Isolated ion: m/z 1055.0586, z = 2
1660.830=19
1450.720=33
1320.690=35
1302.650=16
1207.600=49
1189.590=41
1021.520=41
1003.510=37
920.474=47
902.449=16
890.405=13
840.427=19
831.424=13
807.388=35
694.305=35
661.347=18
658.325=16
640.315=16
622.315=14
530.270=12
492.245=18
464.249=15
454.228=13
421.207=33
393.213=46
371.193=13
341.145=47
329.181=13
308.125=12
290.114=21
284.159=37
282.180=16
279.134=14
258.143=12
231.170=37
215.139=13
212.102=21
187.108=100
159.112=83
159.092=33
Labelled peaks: 231.170 (y2+ +VL); 308.125 (b3+ +YSG); 421.207 (b4+ +L); 492.245 (b5+ +A); 694.305 (b7+ +SD); 807.388 (b8+ +L); 920.474 (b9+ +L); 1021.520 (b10+ +T); 1207.600 (b11+ +W); 1320.690 (b12+ +I); 290.114 (b3-H2O+); 1003.510 (b10-H2O+); 1189.590 (b11-H2O+); 1660.830 (b15-H2O+); 393.213 (a4+); 464.249 (a5+); 159.112 (int(SV-CO)); 187.108 (int(SV)); 215.139 (int(LT)); 258.143 (int(SGL)); 329.181 (int(SGLA)); 371.193 (int(IEQ)); 159.092 (immonium W)
Proposed sequence: YSGLASDLLTWIEQTISVL (99%)
Theoretical neutral mass: 2108.1041 Da
Share of listed intensity explained: 70%
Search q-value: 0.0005
Organism: Mus musculus
Cleavage: one end was not made by the enzyme
Order not fixed by the main ion series: Y1-G3, S6-D7, E13-S17, V18-L19

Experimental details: Sample organism: Mus musculus. Sample details: material: brain. Proteolytic enzyme: trypsin. Instrument used: Q Exactive.